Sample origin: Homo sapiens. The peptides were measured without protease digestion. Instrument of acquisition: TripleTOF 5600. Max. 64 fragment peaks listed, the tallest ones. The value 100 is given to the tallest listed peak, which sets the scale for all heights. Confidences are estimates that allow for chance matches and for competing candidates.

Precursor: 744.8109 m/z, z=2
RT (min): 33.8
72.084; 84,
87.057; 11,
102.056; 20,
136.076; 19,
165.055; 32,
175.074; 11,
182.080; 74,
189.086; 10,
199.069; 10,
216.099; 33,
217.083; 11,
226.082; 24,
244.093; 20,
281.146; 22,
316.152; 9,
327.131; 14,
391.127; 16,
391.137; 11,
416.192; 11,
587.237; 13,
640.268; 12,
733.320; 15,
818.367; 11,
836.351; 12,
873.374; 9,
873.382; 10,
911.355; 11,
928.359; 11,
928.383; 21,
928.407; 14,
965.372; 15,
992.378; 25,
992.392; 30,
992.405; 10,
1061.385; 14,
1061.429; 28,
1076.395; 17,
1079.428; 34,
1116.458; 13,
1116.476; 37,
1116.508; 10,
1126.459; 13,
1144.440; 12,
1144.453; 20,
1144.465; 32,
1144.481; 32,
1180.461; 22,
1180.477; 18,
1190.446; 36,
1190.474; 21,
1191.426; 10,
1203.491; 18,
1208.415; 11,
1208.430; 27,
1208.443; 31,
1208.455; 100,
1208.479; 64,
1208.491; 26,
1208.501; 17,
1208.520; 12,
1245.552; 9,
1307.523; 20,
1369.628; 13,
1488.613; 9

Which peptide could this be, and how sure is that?
NEM(ox)WRSGDSEVY, near certain

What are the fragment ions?
| m/z | ion |
|---|---|
| 87.057 | a1 |
| 102.056 | immonium E |
| 136.076 | immonium Y |
| 182.080 | y1 |
| 216.099 | a2 |
| 226.082 | b2-18 |
| 244.093 | b2 |
| 281.146 | y2 |
| 316.152 | internal SEV |
| 327.131 | b3-64 |
| 391.127 | b3 |
| 733.320 | b5 |
| 928.383 | b8-64 |
| 992.392 | b8 |
| 1061.429 | b9-18 |
| 1079.428 | b9 |
| 1144.465 | b10-64 |
| 1180.461 | a10 |
| 1190.446 | b10-18 |
| 1191.426 | b10-17 |
| 1208.455 | b10 |
| 1307.523 | b11 |

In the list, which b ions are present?
b2, b3, b5, b8, b9, b10 and b11.

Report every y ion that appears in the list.
y1 and y2.

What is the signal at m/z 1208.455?
Ion b10 is the peak at m/z 1208.455: the first 10 residues (NEMWRSGDSE), charge 1+.

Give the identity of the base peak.
Identity of m/z 1208.455: b10 - the first 10 residues (NEMWRSGDSE), charge 1+.